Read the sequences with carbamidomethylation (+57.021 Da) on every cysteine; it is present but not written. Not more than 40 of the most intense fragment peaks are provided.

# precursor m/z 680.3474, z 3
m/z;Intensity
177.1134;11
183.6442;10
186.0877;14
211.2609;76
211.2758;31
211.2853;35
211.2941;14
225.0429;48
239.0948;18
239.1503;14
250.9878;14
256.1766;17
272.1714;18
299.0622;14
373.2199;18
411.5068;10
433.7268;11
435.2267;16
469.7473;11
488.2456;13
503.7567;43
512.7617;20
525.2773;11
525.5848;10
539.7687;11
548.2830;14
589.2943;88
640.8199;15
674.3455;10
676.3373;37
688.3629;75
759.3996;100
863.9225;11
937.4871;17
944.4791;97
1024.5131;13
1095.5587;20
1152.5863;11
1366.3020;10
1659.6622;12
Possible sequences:
1. VRPPGGASGSASAGQAVTDTPR 0.99
PTMs: none; Elemental formula: C83H139N29O31; Explained intensity: 66%; Backbone bonds with an ion: 11 of 21; Protein's organism: Cupriavidus necator; Observed mass: 2038.020 Da; Order taken from the database: V1-R2, P3-S10, G14-Q15, P21-R22
Annotated peaks: 186.0877 [internal GQ] | 239.1503 [b(2)-NH3] | 256.1766 [b(2)] | 272.1714 [y(2)] | 373.2199 [y(3)] | 433.7268 [b(10) 2+] | 435.2267 [y(8)-H2O 2+] | 488.2456 [y(4)] | 503.7567 [b(12)-H2O 2+] | 512.7617 [b(12) 2+] | 539.7687 [b(13)-NH3 2+] | 548.2830 [b(13) 2+] | 589.2943 [y(5)] | 640.8199 [b(15) 2+] | 674.3455 [precursor-H2O 3+] | 676.3373 [b(16) 2+] | 688.3629 [y(6)] | 759.3996 [y(7)] | 937.4871 [b(11)] | 944.4791 [y(9)] | 1024.5131 [b(12)] | 1095.5587 [b(13)]

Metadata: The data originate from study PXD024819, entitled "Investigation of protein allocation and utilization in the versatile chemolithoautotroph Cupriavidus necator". This sample is of Cupriavidus necator H16 origin. Conditions of this sample: strain: H16 (DSM 428); genome: GCA_000009285.2; material: whole cells; setting: chemostat steady state; medium: minimal medium, ammonium limitation (fructose carbon source); dilution rate: 0.20 per hour. Enzymatic digestion was performed using trypsin. MS2 spectra: HCD, acquired on Q Exactive HF.